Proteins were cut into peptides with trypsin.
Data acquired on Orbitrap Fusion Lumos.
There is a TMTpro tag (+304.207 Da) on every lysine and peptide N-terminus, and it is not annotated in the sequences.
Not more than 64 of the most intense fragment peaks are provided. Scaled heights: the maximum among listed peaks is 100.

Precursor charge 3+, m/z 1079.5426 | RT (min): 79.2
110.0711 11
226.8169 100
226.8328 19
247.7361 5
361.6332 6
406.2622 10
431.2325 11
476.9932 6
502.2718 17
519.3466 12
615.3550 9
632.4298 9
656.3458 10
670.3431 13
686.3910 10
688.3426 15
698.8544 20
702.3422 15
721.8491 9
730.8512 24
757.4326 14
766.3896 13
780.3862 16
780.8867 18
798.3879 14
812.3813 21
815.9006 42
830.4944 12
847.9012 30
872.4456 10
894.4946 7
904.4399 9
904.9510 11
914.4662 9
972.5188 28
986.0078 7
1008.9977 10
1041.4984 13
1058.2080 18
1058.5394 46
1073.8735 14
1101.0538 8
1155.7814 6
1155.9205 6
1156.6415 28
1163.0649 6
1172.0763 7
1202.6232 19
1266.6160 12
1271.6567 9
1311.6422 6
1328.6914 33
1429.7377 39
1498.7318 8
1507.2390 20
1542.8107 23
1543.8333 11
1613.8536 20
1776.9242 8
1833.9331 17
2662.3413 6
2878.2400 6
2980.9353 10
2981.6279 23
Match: TLLM[+15.9949]DEQDHGYALTGDALSQAAIAAANR [almost certain]
Modifications: oxidation on M4
Molecular formula: C131[13C]7H223N37[15N]2O48S
Calculated monoisotopic mass: 3235.6104 Da
Precursor error: -1.4 ppm
Matched intensity: 57%
Bond coverage: 19 of 27
Measured neutral mass: 3235.606 Da
Stretches of unproven order: M4-D5, E6-D8, A17-L18, S19-Q20, A25-R28
Ion assignments:
imm H	110.0711
b1	406.2622
y4	431.2325
y5	502.2718
b2	519.3466
y6	615.3550
b3	632.4298
y14-NH3^2	656.3458
y7	686.3910
b9^2	702.3422
b10-H2O^2	721.8491
b10^2	730.8512
y8	757.4326
b11^2	812.3813
b5-CH4SO	830.4944
b12^2	847.9012
b5	894.4946
b13^2	904.4399
y10	972.5188
y20^2	986.0078
p-CH4SO^3	1058.2080
p-CH4SO^3 M+1	1058.5394
p-NH3^3	1073.8735
y12	1156.6415
y23-H2O^2	1163.0649
y23^2	1172.0763
b8-CH4SO	1202.6232
b8	1266.6160
y13	1271.6567
b22^2	1311.6422
y14	1328.6914
y15	1429.7377
y16	1542.8107
y17	1613.8536
y18	1776.9242
y19	1833.9331